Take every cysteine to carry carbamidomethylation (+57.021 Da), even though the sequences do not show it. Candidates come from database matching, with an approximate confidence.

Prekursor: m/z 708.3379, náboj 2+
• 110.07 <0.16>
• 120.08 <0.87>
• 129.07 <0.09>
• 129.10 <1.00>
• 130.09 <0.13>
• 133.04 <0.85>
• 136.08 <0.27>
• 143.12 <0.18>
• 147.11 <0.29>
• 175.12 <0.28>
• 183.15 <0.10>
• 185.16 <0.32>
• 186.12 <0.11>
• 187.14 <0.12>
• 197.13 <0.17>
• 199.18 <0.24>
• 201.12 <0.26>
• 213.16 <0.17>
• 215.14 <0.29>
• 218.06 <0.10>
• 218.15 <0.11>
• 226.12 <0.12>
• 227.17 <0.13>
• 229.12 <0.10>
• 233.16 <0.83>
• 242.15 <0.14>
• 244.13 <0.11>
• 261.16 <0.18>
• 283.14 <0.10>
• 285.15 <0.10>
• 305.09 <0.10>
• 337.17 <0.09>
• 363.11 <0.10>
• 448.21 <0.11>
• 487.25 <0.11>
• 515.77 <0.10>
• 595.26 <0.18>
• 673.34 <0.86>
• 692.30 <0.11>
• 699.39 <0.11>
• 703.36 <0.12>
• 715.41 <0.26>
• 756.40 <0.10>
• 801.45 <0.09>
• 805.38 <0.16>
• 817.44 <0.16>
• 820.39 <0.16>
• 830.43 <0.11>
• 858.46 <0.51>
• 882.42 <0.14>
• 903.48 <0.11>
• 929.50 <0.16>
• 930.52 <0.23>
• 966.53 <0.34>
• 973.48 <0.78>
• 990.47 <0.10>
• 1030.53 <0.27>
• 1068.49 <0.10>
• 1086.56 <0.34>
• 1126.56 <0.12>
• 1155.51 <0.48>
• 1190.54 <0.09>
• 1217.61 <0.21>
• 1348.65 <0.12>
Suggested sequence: FISGESTVFDDAK, probability 0.99
Modified residues: none
Elemental formula: C63H94N14O23
Calculated monoisotopic mass: 1414.6616 Da
Precursor error: -0.3 ppm
Intensity explained: 30%
Observed mass: 1414.661 Da
Order taken from the database: F1-I2, G4-E5, S6-V8, F9-D11
Peak annotations:
ion	m/z
F immonium	120.08
y1-H2O	129.10
y1-NH3	130.09
y1	147.11
y2-NH3	201.12
y2	218.15
a2	233.16
b2	261.16
y5	595.26
y8	882.42
y10	1068.49
y11	1155.51

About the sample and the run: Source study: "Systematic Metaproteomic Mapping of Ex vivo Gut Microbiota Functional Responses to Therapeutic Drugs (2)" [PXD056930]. Ex vivo fecal microbiota cultured with drugs; proteins trypsin-digested; label-free nanoLC-MS/MS on C18 tip column, 1 h gradient, Orbitrap Exploris 480, DDA top-15 HCD. Conditions of this sample: organism: human gut metagenome; material: feces (ex vivo cultured gut microbiota). Digestion enzyme: trypsin. The mass spectrometer used was Orbitrap Exploris 480, with HCD as the fragmentation method.